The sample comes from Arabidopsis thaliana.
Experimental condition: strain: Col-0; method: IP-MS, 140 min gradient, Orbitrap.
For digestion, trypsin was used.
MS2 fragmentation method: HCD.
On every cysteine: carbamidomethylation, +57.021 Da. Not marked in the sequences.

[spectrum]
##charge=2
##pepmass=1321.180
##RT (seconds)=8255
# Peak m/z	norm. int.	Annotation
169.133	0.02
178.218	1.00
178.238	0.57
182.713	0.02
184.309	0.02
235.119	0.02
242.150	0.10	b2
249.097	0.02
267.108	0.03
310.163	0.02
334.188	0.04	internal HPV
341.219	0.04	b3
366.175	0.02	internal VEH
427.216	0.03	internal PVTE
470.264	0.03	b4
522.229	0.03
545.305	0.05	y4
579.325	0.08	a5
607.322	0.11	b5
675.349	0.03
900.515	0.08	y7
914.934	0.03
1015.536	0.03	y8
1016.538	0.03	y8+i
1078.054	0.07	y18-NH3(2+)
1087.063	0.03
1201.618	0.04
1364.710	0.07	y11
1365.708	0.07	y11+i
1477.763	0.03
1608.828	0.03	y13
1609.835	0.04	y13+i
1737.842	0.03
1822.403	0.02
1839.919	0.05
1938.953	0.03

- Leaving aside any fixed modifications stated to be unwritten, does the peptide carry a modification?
  No, none to report.

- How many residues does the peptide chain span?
  The peptide is 22 residues long.

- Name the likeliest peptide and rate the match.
  IQVEHPVTEMIYSVDLIEEQIR (99%)